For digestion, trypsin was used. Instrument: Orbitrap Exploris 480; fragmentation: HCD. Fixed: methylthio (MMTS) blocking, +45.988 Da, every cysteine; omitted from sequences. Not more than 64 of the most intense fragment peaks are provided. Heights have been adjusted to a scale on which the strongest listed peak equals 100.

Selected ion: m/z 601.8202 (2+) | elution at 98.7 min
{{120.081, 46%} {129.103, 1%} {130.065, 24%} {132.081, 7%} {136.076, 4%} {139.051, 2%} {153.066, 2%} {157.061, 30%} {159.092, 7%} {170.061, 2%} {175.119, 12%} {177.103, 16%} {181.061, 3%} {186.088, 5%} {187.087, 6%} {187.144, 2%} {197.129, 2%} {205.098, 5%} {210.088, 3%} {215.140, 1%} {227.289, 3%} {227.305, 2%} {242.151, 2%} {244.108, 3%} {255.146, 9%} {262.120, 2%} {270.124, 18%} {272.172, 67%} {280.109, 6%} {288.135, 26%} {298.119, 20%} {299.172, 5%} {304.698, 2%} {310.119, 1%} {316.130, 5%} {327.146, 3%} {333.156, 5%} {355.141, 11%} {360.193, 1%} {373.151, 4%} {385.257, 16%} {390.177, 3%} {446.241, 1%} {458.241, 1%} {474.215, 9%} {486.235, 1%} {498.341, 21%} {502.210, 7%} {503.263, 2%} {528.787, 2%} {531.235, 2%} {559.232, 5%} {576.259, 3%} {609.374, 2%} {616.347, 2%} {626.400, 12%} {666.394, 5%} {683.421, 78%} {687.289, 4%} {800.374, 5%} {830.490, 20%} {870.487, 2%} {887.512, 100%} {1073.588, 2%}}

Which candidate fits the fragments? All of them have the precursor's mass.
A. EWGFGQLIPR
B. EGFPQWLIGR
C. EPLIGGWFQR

A

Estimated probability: 99%
Peak annotations: imm. F (120.08), imm. W (159.09), y1 (175.12), int(GF-CO) (177.10), int(GQ) (186.09), int(GF) (205.10), int(QL) (242.15), int(WG) (244.11), y2-NH3 (255.15), int(GFG) (262.12), y2 (272.17), a2 (288.14), b2-H2O (298.12), int(GQL) (299.17), b2 (316.13), int(FGQ) (333.16), b3-H2O (355.14), b3 (373.15), y3 (385.26), int(GFGQ) (390.18), int(FGQL) (446.24), y4 (498.34), b4-H2O (502.21), y9-NH3^2 (528.79), b5-H2O (559.23), y5-NH3 (609.37), y5 (626.40), y6-NH3 (666.39), y6 (683.42), b6-H2O (687.29), b7-H2O (800.37), y7 (830.49), y8-NH3 (870.49), y8 (887.51), y9 (1073.59)